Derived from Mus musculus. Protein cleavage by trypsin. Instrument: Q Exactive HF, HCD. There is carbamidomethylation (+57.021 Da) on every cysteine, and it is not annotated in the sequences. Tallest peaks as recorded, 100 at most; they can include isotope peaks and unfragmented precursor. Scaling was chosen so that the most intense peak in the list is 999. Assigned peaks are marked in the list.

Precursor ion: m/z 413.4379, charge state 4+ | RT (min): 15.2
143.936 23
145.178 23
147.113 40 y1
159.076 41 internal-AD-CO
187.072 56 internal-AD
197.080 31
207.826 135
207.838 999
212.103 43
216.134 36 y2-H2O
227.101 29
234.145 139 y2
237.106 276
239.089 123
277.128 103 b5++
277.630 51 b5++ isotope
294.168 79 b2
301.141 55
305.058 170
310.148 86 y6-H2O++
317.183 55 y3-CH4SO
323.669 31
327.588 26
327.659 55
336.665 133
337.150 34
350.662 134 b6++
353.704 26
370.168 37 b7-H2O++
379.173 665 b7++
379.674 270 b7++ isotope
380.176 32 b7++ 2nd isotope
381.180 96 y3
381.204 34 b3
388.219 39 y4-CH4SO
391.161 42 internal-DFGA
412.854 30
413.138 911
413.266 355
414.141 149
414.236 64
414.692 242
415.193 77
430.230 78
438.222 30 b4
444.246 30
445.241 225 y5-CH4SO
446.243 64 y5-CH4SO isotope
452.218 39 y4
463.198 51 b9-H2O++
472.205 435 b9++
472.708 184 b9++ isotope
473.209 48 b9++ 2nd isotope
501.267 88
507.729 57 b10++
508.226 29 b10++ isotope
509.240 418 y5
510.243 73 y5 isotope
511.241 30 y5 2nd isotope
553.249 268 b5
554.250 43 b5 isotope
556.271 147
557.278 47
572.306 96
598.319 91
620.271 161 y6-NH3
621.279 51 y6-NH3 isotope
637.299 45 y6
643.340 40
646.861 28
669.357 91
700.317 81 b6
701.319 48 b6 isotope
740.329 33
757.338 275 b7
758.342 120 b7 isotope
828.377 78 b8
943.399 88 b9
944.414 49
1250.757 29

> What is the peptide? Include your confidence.
RHSGDFGADAQGAM[+15.9949]SK, confident, 99%

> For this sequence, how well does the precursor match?
Calc. m/z 413.4377, error +0.5 ppm.

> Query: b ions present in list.
b2, b3, b4, b5, b6, b7, b8, b9 and b10.

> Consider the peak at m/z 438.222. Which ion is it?
Peak m/z 438.222 -> b4: the first 4 residues (RHSG), charge 1+.